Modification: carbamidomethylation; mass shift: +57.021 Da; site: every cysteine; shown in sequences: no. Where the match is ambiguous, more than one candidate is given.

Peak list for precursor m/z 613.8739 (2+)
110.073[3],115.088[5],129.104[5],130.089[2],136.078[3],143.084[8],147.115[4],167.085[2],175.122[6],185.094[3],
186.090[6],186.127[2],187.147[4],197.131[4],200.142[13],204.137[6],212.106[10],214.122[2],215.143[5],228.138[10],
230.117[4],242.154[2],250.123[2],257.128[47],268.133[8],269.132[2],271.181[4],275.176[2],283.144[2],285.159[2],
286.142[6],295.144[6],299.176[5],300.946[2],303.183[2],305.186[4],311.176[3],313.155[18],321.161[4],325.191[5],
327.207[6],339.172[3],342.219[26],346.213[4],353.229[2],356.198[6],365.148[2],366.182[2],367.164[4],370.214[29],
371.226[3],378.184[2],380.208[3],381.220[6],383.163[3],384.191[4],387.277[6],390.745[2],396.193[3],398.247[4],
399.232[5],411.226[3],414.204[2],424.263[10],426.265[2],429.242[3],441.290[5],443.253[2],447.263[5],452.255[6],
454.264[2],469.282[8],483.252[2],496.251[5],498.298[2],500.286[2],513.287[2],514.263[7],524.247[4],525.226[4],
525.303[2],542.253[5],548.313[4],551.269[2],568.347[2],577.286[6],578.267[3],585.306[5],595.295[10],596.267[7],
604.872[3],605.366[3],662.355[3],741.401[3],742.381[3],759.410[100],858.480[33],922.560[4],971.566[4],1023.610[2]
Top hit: RPATIIQAATGK, very likely
PTMs: none
Molecular formula: C53H95N17O16
Calculated monoisotopic mass: 1225.7143 Da
Precursor mass error: +15.5 ppm
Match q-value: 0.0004
Species: Brochothrix thermosphacta
Precursor neutral mass: 1225.733 Da
Order not fixed by the main ion series: R1-Q7
Ions assigned: y1-H2O at 129.104; y1-NH3 at 130.089; y1 at 147.115; y2-H2O at 186.127; y2 at 204.137; y3 at 305.186; b7(2+) at 390.745; b8(2+) at 426.265; y5 at 447.263; precursor-H2O(2+) at 604.872; precursor-NH3(2+) at 605.366; b9 at 922.560; b10 at 1023.610

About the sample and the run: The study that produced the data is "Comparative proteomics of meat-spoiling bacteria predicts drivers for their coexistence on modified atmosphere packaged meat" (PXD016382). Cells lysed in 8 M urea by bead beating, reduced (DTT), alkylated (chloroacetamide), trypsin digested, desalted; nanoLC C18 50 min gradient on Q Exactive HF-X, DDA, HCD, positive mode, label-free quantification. Recorded for this sample: material: bacterial cells; medium: meat simulation medium; time: exponential growth phase. Protein cleavage by trypsin. The instrument was Q Exactive HF-X, and the fragmentation method was HCD.